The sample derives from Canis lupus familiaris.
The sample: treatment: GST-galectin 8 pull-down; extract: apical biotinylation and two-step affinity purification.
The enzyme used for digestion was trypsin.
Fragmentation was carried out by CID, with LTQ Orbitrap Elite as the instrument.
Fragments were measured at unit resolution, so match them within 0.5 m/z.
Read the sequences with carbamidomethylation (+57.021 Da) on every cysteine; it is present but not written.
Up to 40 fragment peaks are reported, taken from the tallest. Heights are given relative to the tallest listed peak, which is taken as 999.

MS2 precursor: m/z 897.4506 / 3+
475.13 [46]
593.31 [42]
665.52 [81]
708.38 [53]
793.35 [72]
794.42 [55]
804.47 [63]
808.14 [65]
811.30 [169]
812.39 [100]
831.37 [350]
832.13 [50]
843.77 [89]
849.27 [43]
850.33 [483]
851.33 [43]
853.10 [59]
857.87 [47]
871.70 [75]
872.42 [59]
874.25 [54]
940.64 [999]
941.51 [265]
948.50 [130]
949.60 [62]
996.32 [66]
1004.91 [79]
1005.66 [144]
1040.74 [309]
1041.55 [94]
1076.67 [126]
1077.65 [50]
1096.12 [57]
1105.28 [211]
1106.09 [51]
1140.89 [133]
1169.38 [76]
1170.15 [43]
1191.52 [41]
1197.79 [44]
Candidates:
- AAGPGGAEAEPPRPQLN(deam)GAPGEPAPAGPR: 0.90
Mods: deamidation on N17; Elemental formula: C115H180N36O39; Intensity explained: 73%; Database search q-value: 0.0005; Observed mass: 2689.330 Da; Residues the ladder does not order: A9-E10, R13-L16, G18-A19, P20-E22, P23-R29
Ions assigned:
- 593.31: b8-18
- 665.52: y7
- 808.14: b17(2+)
- 811.30: b10
- 812.39: b10 M+1
- 831.37: y26(3+)
- 843.77: y17(2+)
- 850.33: y27(3+)
- 940.64: y19(2+)
- 948.50: y10
- 949.60: y10 M+1
- 1005.66: b12
- 1040.74: y21(2+)
- 1076.67: y12
- 1077.65: y12 M+1
- 1105.28: y22(2+)
- 1140.89: y23(2+)
- 1169.38: y24(2+)
- 1191.52: y13
- 1197.79: y25(2+)